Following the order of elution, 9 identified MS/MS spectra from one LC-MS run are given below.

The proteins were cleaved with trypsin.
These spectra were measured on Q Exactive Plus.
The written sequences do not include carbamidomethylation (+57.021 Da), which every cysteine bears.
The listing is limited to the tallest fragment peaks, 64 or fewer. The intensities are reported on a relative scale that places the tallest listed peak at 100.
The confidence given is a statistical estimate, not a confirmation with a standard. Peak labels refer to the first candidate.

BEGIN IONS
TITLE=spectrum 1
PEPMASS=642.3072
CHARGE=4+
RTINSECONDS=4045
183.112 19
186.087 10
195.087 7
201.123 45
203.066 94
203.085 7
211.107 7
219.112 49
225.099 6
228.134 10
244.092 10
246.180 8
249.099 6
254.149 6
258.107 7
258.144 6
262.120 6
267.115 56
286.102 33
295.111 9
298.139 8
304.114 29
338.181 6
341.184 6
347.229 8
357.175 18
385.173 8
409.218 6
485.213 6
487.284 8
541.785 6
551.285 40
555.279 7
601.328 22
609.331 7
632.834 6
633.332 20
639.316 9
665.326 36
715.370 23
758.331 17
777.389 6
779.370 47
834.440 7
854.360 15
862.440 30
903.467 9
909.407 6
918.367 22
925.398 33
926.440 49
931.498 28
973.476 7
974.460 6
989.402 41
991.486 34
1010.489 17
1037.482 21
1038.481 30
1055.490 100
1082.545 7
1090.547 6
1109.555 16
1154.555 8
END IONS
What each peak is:
  246.180 y2
  347.229 y3
  551.285 y5
  665.326 y6
  779.370 y7
  926.440 y8
  1055.490 y9
  1154.555 y10
  203.066 b2
  304.114 b3
  487.284 y5-CH4SO
  601.328 y6-CH4SO
  715.370 y7-CH4SO
  862.440 y8-CH4SO
  909.407 y8-NH3
  991.486 y9-CH4SO
  1037.482 y9-H2O
  1090.547 y10-CH4SO
  1038.481 y18-NH3²⁺
  286.102 b3-H2O
  385.173 b4-H2O
  183.112 int(TV-H2O)
  201.123 int(TV)
  244.092 int(NE)
  258.144 int(EK)
  262.120 int(FN)
  338.181 int(SLH)
  409.218 int(ASLH)
Potential peptides:
  SDTVASLHTEKNEVEFNNGM(+15.99)TVK, 0.90
Modified residues: oxidation on M20
Molecular formula: C107H172N30O41S
Order taken from the database: S1-D2, V4-E13, G19-M20, V22-K23

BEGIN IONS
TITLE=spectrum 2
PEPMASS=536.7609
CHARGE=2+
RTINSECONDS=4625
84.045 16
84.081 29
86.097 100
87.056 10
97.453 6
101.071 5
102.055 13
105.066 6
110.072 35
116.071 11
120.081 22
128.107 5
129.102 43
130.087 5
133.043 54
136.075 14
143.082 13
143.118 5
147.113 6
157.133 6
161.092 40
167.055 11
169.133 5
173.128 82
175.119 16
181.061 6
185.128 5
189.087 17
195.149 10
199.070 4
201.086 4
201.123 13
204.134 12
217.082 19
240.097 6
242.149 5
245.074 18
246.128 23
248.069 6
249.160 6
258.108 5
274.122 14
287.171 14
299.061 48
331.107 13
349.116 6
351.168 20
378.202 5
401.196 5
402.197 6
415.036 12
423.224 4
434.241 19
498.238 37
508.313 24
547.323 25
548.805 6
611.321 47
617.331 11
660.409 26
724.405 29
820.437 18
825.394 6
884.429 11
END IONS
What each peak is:
  147.113 y1
  204.134 y2
  351.168 y3
  498.238 y4
  611.321 y5
  724.405 y6
  884.429 y7
  189.087 b2
  349.116 b3
  129.102 y1-H2O
  130.087 y1-NH3
  287.171 y3-CH4SO
  434.241 y4-CH4SO
  547.323 y5-CH4SO
  660.409 y6-CH4SO
  820.437 y7-CH4SO
  331.107 b3-H2O
  161.092 a2
  84.081 immonium K-NH3
  86.097 immonium L/I
  120.081 immonium F
  133.043 immonium C(cam)
Potential peptides:
  TSCLLFM(+15.99)GK, 0.99
Modified residues: oxidation on M7
Molecular formula: C46H77N11O14S2
Order taken from the database: T1-S2

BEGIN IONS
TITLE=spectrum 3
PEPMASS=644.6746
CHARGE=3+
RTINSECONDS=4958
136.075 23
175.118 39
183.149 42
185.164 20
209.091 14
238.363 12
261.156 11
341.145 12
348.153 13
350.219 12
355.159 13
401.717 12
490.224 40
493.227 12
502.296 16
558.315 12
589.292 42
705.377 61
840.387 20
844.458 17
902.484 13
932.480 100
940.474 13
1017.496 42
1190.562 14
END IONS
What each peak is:
  261.156 y2
  490.224 y4
  589.292 y5
  1017.496 y9
  350.219 b3
  558.315 b5
  705.377 b6
  401.717 b7²⁺
  185.164 a2
  493.227 int(HAHF)
Potential peptides:
  LVHAHFPINSNIVNDNK, 0.99
Modified residues: none
Molecular formula: C86H134N26O25
Taxon: Plasmodium berghei
Order taken from the database: L1-H3, A4-H5, N9-I12, N14-D15, N16-K17

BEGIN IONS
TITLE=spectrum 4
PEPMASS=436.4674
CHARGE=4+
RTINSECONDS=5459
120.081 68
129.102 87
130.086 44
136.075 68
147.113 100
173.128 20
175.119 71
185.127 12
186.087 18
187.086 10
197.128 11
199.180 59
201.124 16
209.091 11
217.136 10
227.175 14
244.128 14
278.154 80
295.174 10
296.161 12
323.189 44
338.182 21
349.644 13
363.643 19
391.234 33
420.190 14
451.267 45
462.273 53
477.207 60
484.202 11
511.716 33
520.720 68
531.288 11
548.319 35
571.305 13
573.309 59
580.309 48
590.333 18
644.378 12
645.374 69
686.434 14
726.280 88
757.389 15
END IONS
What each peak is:
  147.113 y1
  278.154 y2
  391.234 y3
  462.273 y4
  590.333 y5
  726.280 b6
  363.643 b6²⁺
  420.190 b7²⁺
  477.207 b8²⁺
  520.720 b9²⁺
  129.102 y1-H2O
  130.086 y1-NH3
  573.309 y5-NH3
  511.716 b9-H2O²⁺
  173.128 int(SL-CO)
  185.127 int(AL)
  201.124 int(SL)
Potential peptides:
  SDDRDHLNSLQALMK, 0.99
Modified residues: none
Molecular formula: C71H119N23O26S
Order taken from the database: S1-H6

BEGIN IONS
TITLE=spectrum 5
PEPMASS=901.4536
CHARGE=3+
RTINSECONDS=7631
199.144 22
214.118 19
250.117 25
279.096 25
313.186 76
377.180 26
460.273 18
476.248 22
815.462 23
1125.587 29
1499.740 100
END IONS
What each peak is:
  460.273 y4
  815.462 y7
  1125.587 y9
  1499.740 y12
  199.144 b2
  313.186 b3
  476.248 b4
  214.118 int(VN)
  377.180 int(VNY)
Potential peptides:
  VVNYVQENEKPNYYFNLQALEK, 0.90
Modified residues: none
Molecular formula: C124H184N30O38
Taxon: Plasmodium berghei
Order taken from the database: V5-K10, P11-Y13, Y14-F15, N16-Q18, A19-K22

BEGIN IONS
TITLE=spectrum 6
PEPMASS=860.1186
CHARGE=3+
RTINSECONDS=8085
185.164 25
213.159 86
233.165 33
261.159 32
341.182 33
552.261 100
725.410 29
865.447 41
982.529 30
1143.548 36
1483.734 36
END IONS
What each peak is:
  552.261 y6
  865.447 y9
  1143.548 y11
  1483.734 y14
  213.159 b2
  725.410 b6
  982.529 b9
  185.164 a2
  341.182 int(PDK)
Potential peptides:
  VLIHDFVASLPDKYDTLVGSSSSK, 0.90
Modified residues: none
Molecular formula: C116H184N28O38
Taxon: Plasmodium berghei
Order taken from the database: V1-L2, I3-F6, V7-S9, P11-K13, Y14-D15, T16-V18, G19-K24

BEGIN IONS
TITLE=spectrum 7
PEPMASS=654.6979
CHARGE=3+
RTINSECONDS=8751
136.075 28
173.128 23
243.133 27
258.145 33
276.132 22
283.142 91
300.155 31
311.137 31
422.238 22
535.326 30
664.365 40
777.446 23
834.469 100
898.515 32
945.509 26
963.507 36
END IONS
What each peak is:
  422.238 y3
  535.326 y4
  664.365 y5
  777.446 y6
  834.469 y7
  963.507 y8
  243.133 b2
  258.145 y2-NH3
  945.509 y8-H2O
  276.132 int(FQ)
  300.155 int(EGL)
Potential peptides:
  LEKLESLSVEGLELFQK, 0.90
Modified residues: none
Molecular formula: C89H148N20O29
Taxon: Plasmodium berghei
Order taken from the database: L1-E2, K3-V9, F15-K17

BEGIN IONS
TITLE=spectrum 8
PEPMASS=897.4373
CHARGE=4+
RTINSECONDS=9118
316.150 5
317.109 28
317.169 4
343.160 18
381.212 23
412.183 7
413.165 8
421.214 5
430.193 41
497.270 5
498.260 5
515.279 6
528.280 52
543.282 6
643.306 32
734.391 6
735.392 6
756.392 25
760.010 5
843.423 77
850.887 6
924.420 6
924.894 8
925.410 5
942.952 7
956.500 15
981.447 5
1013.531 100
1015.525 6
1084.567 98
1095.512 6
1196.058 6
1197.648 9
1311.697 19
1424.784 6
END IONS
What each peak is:
  381.212 y3
  528.280 y4
  643.306 y5
  756.392 y6
  843.423 y7
  956.500 y8
  1013.531 y9
  1084.567 y10
  1197.648 y11
  1311.697 y12
  1424.784 y13
  430.193 b4
  543.282 b5
  850.887 b15²⁺
  498.260 y9-H2O²⁺
  412.183 b4-H2O
  413.165 b4-NH3
  515.279 a5
  316.150 int(SLD)
  317.109 int(SND)
  343.160 int(NDL)
Potential peptides:
  LSNDLM(+15.99)GSYAEM(+15.99)KLDHTHSLNIAGLSLDFFSK, 0.90
Modified residues: oxidation on M6 and oxidation on M12
Molecular formula: C157H244N40O52S2
Order taken from the database: L1-D4, M6-D15, H16-S19, F30-K32

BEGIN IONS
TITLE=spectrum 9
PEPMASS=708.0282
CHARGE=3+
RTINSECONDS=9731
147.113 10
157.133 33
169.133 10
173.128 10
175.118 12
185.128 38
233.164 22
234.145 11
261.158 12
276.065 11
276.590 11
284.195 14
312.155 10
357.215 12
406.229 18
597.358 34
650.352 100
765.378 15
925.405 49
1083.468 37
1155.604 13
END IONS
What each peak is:
  147.113 y1
  234.145 y2
  406.229 y4
  650.352 y6
  765.378 y7
  925.405 y8
  1083.468 y10
  185.128 b2
  284.195 b3
  597.358 b6
  157.133 a2
  276.065 int(CD)
Potential peptides:
  LAVLEAISEISACDPFTASK, 0.99
Modified residues: only the fixed ones
Molecular formula: C93H152N22O32S
Taxon: Plasmodium berghei
Order taken from the database: L1-A2, L4-A6, I7-I10, S11-A12, P15-F16, T17-A18